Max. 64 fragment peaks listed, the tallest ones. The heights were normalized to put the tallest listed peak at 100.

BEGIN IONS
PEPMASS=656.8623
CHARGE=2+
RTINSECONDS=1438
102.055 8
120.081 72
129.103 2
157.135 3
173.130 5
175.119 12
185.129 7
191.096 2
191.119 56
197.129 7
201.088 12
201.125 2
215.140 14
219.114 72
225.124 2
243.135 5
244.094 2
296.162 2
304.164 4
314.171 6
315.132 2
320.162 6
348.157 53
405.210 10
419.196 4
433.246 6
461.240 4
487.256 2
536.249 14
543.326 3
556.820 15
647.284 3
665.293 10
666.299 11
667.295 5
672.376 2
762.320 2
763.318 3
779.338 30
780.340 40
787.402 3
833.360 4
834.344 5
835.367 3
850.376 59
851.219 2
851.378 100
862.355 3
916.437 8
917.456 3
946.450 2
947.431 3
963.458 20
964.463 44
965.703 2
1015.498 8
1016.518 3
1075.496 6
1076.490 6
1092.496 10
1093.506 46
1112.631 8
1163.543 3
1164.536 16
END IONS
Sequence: IAIVEDEPGITR (confidence 90%)
PTMs: none
Theoretical neutral mass: 1311.7034 Da
Error: +5.0 ppm
Share of listed intensity explained: 6%
Backbone bonds with an ion: 7 of 11
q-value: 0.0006
Order not fixed by the main ion series: I1-A2, P8-T11
Peak labels:
102.055,imm E
157.135,a(2)
175.119,y(1)
185.129,b(2)
543.326,y(5)
672.376,y(6)
787.402,y(7)
916.437,y(8)
1015.498,y(9)
Probably co-isolated: FAEIANEMTER/2 at m/z 655.81, with b(2) 219.114, y(2) 304.164, b(3) 348.157, y(3) 405.210, b(4) 461.240, y(4) 536.249, y(5) 665.293, y(6) 779.338, y(7) 850.376, y(8) 963.458, y(9) 1092.496, y(10) 1163.543

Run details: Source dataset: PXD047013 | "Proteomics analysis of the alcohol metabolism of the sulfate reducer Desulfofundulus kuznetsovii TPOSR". The sample material stems from Desulfofundulus sp. TPOSR. Conditions of this sample: strain: TPOSR (DSM 110707); genome: GCF_011393055.1; material: cells; treatment: lactate (20 mM) as electron donor; time: mid-exponential phase. Proteins were digested with trypsin. MS instrument: Orbitrap Exploris 480 | fragmentation: HCD.